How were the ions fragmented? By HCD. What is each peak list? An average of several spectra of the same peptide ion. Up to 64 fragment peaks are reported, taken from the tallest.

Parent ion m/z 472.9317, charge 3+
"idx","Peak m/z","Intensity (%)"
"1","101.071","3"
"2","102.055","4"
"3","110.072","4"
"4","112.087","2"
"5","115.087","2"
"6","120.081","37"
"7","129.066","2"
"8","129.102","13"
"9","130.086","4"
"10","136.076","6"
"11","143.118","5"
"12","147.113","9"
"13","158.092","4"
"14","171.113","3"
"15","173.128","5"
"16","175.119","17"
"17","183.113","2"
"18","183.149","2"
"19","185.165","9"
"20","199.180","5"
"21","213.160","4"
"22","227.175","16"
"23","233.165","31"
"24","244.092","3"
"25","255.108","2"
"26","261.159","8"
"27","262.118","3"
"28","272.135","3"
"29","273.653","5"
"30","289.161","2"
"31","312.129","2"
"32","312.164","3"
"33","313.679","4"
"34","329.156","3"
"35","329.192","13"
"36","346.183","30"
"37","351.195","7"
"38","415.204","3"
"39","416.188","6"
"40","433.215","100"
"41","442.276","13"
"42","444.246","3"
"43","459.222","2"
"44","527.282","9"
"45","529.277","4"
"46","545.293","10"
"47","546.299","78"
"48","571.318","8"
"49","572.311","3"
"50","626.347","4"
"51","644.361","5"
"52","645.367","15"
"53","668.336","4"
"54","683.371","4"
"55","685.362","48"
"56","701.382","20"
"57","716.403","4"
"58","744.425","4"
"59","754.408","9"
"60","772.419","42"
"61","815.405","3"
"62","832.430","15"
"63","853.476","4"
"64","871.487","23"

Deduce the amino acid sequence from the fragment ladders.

Neutral precursor mass: 1415.773 Da, from m/z 472.9317 at charge 3+.

y ladder as read from the C-terminus, with water plus a proton (19.018) as the base:
y1 175.119: +156.101 = R
y2 289.161: +114.042 = N
y3 346.183: +57.022 = G
y4 433.215: +87.032 = S
y5 546.299: +113.084 = L/I
y6 645.367: +99.068 = V
y7 716.403: +71.036 = A
Intact peptide (MH+) less the final y ion: 700.38 = an unassigned stretch

Start at 1.007 (a proton) and follow the b series from the N-terminus:
b? 444.246: +443.239 = an unassigned stretch
b? 545.293: +101.047 = T
b? 644.361: +99.068 = V
b? 701.382: +57.021 = G
b? 772.419: +71.037 = A
b? 871.487: +99.068 = V

Reading, N- to C-terminus: (443.239 Da)TVGAVLSGNR (unresolved stretches are given as masses). Any L could be I.

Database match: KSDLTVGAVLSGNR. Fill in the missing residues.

- KSDL: calculated 443.238, observed 443.239
Peptide mass: 1415.773 Da (calculated).

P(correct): 99%
Matched peaks:
y4 433.215
y5 546.299
b8 772.419
y3 346.183
b9 871.487
b7 701.382
y1 175.119
y6 645.367
b5 545.293
b8-H2O 754.408
internal-VL-CO 185.165
b5-H2O 527.282
b7^2 351.195
y4-NH3 416.188
b6 644.361
y5^2 273.653
internal-AV-CO 143.118
b9-H2O 853.476
b7-H2O 683.371
a8 744.425
y5-NH3 529.277
internal-VL 213.160
b6-H2O^2 313.679
y7 716.403
y1-NH3 158.092
b6-H2O 626.347
y2-NH3 272.135
internal-GA-CO 101.071
b4 444.246
y4-H2O 415.204
internal-AV 171.113
y3-NH3 329.156
R-NH3 immonium 112.087
y2 289.161
internal-GA 129.066